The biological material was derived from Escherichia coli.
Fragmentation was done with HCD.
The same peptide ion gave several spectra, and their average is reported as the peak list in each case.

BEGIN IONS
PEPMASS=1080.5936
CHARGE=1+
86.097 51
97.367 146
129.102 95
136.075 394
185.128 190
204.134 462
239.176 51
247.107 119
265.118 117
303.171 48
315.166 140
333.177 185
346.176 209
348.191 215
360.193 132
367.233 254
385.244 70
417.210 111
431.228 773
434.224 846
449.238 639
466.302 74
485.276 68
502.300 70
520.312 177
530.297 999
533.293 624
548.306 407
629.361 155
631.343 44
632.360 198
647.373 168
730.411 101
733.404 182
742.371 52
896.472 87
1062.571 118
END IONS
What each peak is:
- imm L/I, 86.097
- y1-H2O, 129.102
- imm Y, 136.075
- b2, 185.128
- y2, 204.134
- int YT-H2O, 247.107
- int YT, 265.118
- y3-H2O, 315.166
- y3, 333.177
- b3, 348.191
- y4, 434.224
- b4, 449.238
- a5, 520.312
- b5-H2O, 530.297
- y5, 533.293
- b5, 548.306
- b6-H2O, 629.361
- y6, 632.360
- b6, 647.373
- b7-H2O, 730.411
- y7, 733.404
- y8, 896.472
- precursor-H2O, 1062.571
Leading candidate: ALYTVVTEGK
Confidence: 0.99
Elemental formula: C49H81N11O16; Theoretical neutral mass: 1079.5863 Da; Matched intensity: 76%; Bond coverage: 7 of 9; Taxon: Escherichia coli